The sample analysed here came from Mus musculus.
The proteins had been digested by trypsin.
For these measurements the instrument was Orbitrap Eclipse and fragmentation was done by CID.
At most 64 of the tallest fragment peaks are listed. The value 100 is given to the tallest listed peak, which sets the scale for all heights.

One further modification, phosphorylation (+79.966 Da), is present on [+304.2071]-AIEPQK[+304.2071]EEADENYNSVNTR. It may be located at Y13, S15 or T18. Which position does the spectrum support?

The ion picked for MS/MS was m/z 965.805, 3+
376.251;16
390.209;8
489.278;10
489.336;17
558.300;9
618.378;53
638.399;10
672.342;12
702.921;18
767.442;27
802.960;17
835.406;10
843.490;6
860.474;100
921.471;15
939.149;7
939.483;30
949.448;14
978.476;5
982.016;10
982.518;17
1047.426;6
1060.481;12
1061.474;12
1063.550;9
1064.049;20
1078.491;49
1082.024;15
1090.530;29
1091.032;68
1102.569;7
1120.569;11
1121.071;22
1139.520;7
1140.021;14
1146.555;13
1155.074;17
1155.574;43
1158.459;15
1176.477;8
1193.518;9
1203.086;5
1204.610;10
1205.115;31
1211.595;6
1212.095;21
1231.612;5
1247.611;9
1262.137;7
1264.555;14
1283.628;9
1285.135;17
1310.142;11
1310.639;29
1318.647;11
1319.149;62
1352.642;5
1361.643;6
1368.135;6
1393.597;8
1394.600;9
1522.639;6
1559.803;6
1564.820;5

Ion evidence (b13^2+ at 1063.550 and b14^2+ at 1120.569) fits S15, not Y13. The assignment to S15 agrees with y3 at 390.209 and y4 at 489.278, while the assignment to T18 does not. Site = S15; peptide = [+304.2071]-AIEPQK[+304.2071]EEADENYNS[+79.9663]VNTR.

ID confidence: almost certain
Assignments: 860.474 b10^2+ | 1091.032 y16-H3PO4^2+ M+1 | 618.378 b3 | 1078.491 y9-H3PO4 | 1155.574 b15-H3PO4^2+ M+1 | 1090.530 y16-H3PO4^2+ | 767.442 b8^2+ | 1121.071 b14^2+ M+1 | 1064.049 b13^2+ M+1 | 702.921 b7^2+ | 982.518 b12^2+ M+1 | 802.960 b9^2+ | 489.336 b2 | 1155.074 b15-H3PO4^2+ | 376.251 b1 | 1158.459 y9-H2O | 949.448 y8-H3PO4 | 1264.555 y11-H3PO4 | 1140.021 y16^2+ M+1 | 672.342 y6-H3PO4 | 1120.569 b14^2+ | 835.406 y7-H3PO4 | 638.399 b6^2+ | 489.278 y4 | 982.016 b12^2+ | 1204.610 b16-H3PO4^2+ | 558.300 y5-H3PO4 | 1394.600 y12-H3PO4 M+1 | 1063.550 b13^2+ | 1193.518 y10-H3PO4 | 1176.477 y9 | 1393.597 y12-H3PO4 | 390.209 y3 | 1139.520 y16^2+ | 843.490 b5 | 1047.426 y8 | 1522.639 y13-H3PO4 | 1211.595 y18-H3PO4^2+ | 1352.642 b18-NH3^2+